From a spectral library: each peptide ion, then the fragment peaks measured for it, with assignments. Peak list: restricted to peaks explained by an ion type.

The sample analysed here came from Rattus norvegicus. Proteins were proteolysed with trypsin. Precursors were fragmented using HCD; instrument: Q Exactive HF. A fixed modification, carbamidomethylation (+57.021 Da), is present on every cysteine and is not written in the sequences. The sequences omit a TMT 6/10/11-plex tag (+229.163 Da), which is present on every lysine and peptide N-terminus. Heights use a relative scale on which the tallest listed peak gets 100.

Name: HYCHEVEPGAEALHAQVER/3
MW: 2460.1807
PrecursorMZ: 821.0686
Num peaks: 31
110.072 28 Imm-H
175.119 13 y1
230.170 8 intact tag
355.159 11 internal EPGA
367.230 9 b1
370.197 10 y6^2
414.195 24 b4^2
426.198 8 internal PGAEA
478.716 100 b5^2
528.250 40 b6^2
530.292 8 b2
531.290 11 y4
592.772 57 b7^2
602.326 27 y5
639.334 36 y12^2
690.323 18 b3
694.850 7 y13-H2O^2
739.387 36 y6
769.846 8 b11^2
805.371 13 b12^2
827.389 9 b4
852.469 16 y7
923.509 17 y8
956.421 14 b5
1052.550 14 y9
1055.501 14 b6
1180.605 12 y11
1184.536 38 b7
1277.663 79 y12
1406.703 13 y13
1505.783 7 y14
How sure: 99%

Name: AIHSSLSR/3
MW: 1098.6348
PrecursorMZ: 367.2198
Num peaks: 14
110.072 97 Imm-H
112.087 38 Imm-R-NH3
158.093 25 y1-NH3
175.119 100 y1
230.170 47 intact tag
273.212 21 a1
276.178 9 b3^2
301.207 22 b1
338.182 40 internal IHS
361.215 15 precursor-H2O^3
386.296 9 a2
414.292 48 b2
462.264 16 y4
549.299 30 y5
How sure: 99%